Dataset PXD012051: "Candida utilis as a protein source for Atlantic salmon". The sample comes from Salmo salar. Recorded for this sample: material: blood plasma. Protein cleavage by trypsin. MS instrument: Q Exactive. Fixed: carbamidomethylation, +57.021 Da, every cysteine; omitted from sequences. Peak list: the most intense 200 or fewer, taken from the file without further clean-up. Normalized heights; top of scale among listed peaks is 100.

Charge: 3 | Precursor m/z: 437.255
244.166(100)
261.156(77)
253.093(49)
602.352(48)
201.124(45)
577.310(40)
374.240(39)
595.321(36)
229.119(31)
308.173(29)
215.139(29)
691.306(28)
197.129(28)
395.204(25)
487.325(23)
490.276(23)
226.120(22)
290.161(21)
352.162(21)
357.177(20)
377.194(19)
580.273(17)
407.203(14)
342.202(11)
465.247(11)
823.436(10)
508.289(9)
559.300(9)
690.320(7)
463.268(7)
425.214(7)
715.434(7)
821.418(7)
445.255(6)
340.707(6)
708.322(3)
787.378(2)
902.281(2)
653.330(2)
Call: GIHSISIDLINK
Match probability: 99%
Molecular formula: C58H100N16O18
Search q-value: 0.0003
Precursor neutral mass: 1308.743 Da
Stretches of unproven order: G1-H3, N11-K12
Peaks accounted for:
m/z 244.17: y4(2+)
m/z 261.16: y2
m/z 602.35: y5
m/z 201.12: int. SI
m/z 577.31: b6-18
m/z 374.24: y3
m/z 595.32: b6
m/z 229.12: int. ID
m/z 308.17: b3
m/z 395.20: b4
m/z 487.33: y4
m/z 490.28: b5-18
m/z 290.16: b3-18
m/z 377.19: b4-18
m/z 342.20: int. IDL
m/z 823.44: b8
m/z 508.29: b5
m/z 425.21: int. HSIS
m/z 715.43: y6